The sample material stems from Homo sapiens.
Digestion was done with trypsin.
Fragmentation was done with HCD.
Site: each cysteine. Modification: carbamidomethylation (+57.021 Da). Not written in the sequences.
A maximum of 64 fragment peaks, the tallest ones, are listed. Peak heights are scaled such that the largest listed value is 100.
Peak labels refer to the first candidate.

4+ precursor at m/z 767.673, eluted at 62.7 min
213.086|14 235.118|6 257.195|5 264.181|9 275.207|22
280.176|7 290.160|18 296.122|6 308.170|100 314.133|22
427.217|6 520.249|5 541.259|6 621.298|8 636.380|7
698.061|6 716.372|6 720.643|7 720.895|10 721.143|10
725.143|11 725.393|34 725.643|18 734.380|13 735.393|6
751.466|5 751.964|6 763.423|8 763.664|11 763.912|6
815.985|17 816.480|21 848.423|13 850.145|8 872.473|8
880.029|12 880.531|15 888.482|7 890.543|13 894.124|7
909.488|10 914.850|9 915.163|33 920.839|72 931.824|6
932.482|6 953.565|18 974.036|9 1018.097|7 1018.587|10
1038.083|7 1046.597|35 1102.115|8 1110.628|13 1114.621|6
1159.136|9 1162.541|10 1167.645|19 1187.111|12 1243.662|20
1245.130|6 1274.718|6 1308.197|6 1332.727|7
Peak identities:
275.207	y(2) +KK
890.543	y(7)
751.466	y(12) 2+
815.985	y(13) 2+ +E
880.029	y(14) 2+ +K
953.565	y(15) 2+ +F
1018.097	y(16) 2+ +E
1046.597	y(17) 2+ +G
698.061	y(17) 3+
1110.628	y(18) 2+ +Q
1167.645	y(19) 2+ +N
1274.718	y(21) 2+ +TL
850.145	y(21) 3+
888.482	y(22) 3+ +D
920.839	y(23) 3+ +P
725.143	y(24) 4+ +H
308.170	b(3) +LGH
520.249	b(5) +PD
621.298	b(6) +T
734.380	b(7) +L
848.423	b(8) +N
1162.541	b(11) +QGE
894.124	b(23) 3+
931.824	b(24) 3+ +L
257.195	y(2)-H2O
636.380	y(10)-H2O 2+
1038.083	y(17)-NH3 2+
1102.115	y(18)-NH3 2+
1159.136	y(19)-NH3 2+
290.160	b(3)-H2O
716.372	b(7)-H2O
280.176	a(3)
763.423	prec-NH3 4+
213.086	internal PD
235.118	internal HP
296.122	internal PDT-H2O
314.133	internal PDT
427.217	internal PDTL
541.259	internal PDTLN
725.393	y(24) 4+ isotope
725.643	y(24) 4+ 2nd isotope
751.964	y(12) 2+ isotope
816.480	y(13) 2+ isotope
880.531	y(14) 2+ isotope
Interpretation: LGHPDTLNQGEFKELVRKDLQNFLKK
How sure: very high
Mods: none
Molecular formula: C138H223N39O40
Calculated mass: 3066.6615 Da
Bond coverage: 16 of 25
Protein match: Protein S100-A9 (S100A9, P06702)
Taxon: Homo sapiens